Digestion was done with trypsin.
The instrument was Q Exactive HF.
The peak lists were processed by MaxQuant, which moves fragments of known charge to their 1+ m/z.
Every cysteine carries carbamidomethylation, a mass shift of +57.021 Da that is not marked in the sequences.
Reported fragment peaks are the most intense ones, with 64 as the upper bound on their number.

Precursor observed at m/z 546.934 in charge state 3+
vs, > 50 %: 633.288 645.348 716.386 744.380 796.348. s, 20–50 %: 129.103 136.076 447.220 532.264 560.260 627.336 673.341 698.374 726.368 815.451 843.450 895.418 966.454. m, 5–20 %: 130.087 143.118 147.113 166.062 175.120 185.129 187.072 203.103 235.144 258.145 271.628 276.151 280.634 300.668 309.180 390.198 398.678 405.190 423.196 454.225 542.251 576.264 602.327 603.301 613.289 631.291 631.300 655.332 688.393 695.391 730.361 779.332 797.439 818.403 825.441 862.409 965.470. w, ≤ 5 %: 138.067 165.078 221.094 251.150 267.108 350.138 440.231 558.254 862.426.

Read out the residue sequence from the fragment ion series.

The neutral mass of the precursor (m/z 546.934, 3+) is 1637.780 Da.

y fragments, read from the C-terminus, starting with one water and one proton (19.018):
y1 147.113: +128.095 = K
y3 390.198: +243.085 = a gap that fits D + Q, or E + N, or G + W (order open)
y4 447.220: +57.022 = G
y5 576.264: +129.044 = E
y6 633.288: +57.024 = G
y7 796.348: +163.060 = Y
y8 895.418: +99.070 = V
y9 966.454: +71.036 = A
Spacing between the final y ion and MH+: 672.33 = residues not identified by this step

b ladder from the N-terminus, baseline proton = 1.007:
b1 166.062: +165.055 = H with the terminal +27.99
b3 423.196: +257.134 = a gap that fits A + W, or E + K, or R + T (order open)
b4 560.260: +137.064 = H
b5 673.341: +113.081 = L/I
b6 744.380: +71.039 = A
b7 843.450: +99.070 = V

Combined: [Formyl]-H<257.134>HLAVYGEG<243.085>K. These steps give only the mass of each gap. Leu and Ile weigh the same, so both are written L.

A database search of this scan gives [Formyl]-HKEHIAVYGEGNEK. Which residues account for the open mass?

KE accounts for the 257.134 gap (calc. 257.138).
NE accounts for the 243.085 gap (calc. 243.086).
Whole peptide: calculated 1637.780 Da, measured 1637.780.

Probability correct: 85%
Marked peaks:
129.103 y1-H2O
130.087 y1-NH3
136.076 imm. Y
138.067 a1
147.113 y1
166.062 b1
185.129 int(IA)
187.072 int(GE)
221.094 int(YG)
251.150 int(HI)
258.145 y2-H2O
267.108 int(EH)
271.628 b4-H2O(2+)
280.634 b4(2+)
350.138 int(YGE)
390.198 y3
398.678 y7(2+)
405.190 b3-H2O
423.196 b3
447.220 y4
532.264 b9(2+)
542.251 b4-H2O
558.254 y5-H2O
560.260 b4
576.264 y5
633.288 y6
645.348 a5
655.332 b5-H2O
673.341 b5
716.386 a6
726.368 b6-H2O
744.380 b6
796.348 y7
815.451 a7
825.441 b7-H2O
843.450 b7
895.418 y8
966.454 y9